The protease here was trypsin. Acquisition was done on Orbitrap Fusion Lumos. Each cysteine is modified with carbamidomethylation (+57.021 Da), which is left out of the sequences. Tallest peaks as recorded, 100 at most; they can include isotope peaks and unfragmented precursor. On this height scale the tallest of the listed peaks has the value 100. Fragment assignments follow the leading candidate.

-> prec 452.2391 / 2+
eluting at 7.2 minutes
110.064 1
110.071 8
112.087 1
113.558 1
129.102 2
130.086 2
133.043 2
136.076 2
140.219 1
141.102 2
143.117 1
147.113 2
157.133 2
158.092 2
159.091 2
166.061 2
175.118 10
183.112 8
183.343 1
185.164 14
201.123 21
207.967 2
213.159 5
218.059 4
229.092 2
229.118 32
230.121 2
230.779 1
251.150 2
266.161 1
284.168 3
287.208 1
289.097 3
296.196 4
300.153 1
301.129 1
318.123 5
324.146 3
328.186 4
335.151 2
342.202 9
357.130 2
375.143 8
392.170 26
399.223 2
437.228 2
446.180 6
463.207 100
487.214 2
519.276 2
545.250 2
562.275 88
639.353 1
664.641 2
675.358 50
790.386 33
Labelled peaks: 463.207 y4+ | 562.275 y5+ | 675.358 y6+ | 790.386 y7+ | 229.118 b2+ | 392.170 y3+ | 201.123 a2+ | 185.164 internal-IV-CO | 175.118 y1+ | 342.202 b3+ | 375.143 y3-NH3+ | 446.180 y4-NH3+ | 213.159 internal-IV | 318.123 y2-NH3+ | 218.059 internal-GC | 328.186 internal-DIV | 289.097 internal-AGC | 158.092 y1-NH3+ | 545.250 y5-NH3+ | 230.121 b2+ iso1 | 399.223 internal-DIVA | 133.043 C(cam) immonium | 335.151 y2+ | 112.087 R-NH3 immonium
Ranked matches:
- LDIVAGCR: confident, 99%
Mods: only the fixed ones; Monoisotopic mass: 902.4644 Da; Error: -0.8 ppm; Explained intensity: 86%; Backbone bonds with an ion: 7 of 7; Order not fixed by the main ion series: none